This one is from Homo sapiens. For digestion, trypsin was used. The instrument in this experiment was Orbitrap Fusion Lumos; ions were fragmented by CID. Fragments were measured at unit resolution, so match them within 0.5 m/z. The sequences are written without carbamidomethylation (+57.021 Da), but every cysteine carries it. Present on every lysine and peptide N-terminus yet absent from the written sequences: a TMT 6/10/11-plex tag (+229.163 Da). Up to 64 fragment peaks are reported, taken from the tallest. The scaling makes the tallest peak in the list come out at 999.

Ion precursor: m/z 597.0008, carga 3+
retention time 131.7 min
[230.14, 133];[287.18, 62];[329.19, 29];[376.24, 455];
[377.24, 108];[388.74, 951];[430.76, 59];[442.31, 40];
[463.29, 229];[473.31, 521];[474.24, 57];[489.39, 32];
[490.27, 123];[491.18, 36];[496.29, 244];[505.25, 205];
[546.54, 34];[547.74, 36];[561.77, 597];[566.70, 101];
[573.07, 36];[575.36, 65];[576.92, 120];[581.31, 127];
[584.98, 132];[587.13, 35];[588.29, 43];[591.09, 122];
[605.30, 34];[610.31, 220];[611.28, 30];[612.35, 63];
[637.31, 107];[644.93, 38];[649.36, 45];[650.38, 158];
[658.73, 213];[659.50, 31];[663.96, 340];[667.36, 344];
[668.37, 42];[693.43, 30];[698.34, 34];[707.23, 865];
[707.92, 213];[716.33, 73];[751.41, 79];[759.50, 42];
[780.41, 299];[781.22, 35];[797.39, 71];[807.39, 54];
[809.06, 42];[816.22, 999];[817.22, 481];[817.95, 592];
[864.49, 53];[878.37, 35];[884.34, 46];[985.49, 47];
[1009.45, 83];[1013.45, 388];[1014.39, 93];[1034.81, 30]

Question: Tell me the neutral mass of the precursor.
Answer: The value is 1787.981 Da, the product of (m/z − 1.00728) and 3.

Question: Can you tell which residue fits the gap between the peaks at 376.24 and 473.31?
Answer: The interval measures 97.07 and matches proline (P), residue mass 97.05.

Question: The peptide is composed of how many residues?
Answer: 10 residues.

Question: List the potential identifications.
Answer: FLFCSEFRPK
Conf.: firm

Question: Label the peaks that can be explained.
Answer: 376.24 is y1 +K | 473.31 is y2 +P | 388.74 is y4++ +FR | 576.92 is y7++ +CSE | 490.27 is b2 +FL | 637.31 is b3 +F | 797.39 is b4 +C | 884.34 is b5 +S | 1013.45 is b6 +E | 658.73 is b8++ +FR | 612.35 is y3-NH3 | 759.50 is y4-NH3 | 707.23 is y9++ or b9++ | 591.09 is parent-H2O+++ | 474.24 is y2 M+1 | 491.18 is b2 M+1 | 1014.39 is b6 M+1

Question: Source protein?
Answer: High mobility group protein B3 (HMGB3, O15347), residues 101 to 110.

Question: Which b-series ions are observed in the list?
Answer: b2, b3, b4, b5, b6 and b8.

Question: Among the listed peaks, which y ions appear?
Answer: y1, y2, y4 and y7.

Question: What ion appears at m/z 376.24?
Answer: At m/z 376.24 the ion is y1, which denotes the last residue (K), charge 1+.